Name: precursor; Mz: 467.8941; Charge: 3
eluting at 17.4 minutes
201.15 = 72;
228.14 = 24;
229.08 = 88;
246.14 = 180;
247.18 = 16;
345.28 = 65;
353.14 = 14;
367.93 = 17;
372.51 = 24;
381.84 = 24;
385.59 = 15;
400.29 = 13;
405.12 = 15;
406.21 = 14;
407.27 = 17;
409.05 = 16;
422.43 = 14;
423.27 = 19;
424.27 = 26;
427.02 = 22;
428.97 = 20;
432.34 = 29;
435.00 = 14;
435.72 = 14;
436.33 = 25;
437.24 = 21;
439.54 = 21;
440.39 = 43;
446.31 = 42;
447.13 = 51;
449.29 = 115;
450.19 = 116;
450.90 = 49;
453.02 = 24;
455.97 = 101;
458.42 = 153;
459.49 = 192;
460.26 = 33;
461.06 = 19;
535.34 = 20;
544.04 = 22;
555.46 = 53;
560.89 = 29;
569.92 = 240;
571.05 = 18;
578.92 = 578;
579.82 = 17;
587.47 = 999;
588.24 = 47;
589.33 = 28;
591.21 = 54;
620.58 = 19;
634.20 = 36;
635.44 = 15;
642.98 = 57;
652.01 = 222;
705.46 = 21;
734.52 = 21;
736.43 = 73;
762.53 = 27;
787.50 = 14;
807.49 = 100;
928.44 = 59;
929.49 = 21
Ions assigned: y2 +VK = 246.14 | y4 +AD = 432.34 | y10²⁺ = 587.47 | y11²⁺ +E = 652.01 | b2 +VE = 229.08 | b5 +SM[+15.9949]Q = 591.21 | b10²⁺ = 578.92 | b10-H2O²⁺ = 569.92 | a2 = 201.15
Interpretation: VESM[+15.9949]QIEHADVK (probable)
Modified residues: oxidation on M4 | Chemical formula: C58H96N16O22S | Share of listed intensity explained: 54% | Cleavages seen: 5 of 11 | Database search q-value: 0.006 | Precursor neutral mass: 1400.660 Da

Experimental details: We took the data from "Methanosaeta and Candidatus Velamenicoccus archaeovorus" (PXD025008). Sample details: run type: fraction series; organism: Methanosaeta and Candidatus Velamenicoccus archaeovorus (enrichment culture); material: cells; medium: methanogenic medium with limonene as carbon source; extract: 10 000 S pellet (10kS cells); fraction: gel slice 01. Digested with trypsin. Acquired on LTQ Orbitrap Velos with CID. Fragment m/z values are accurate only to about 0.5.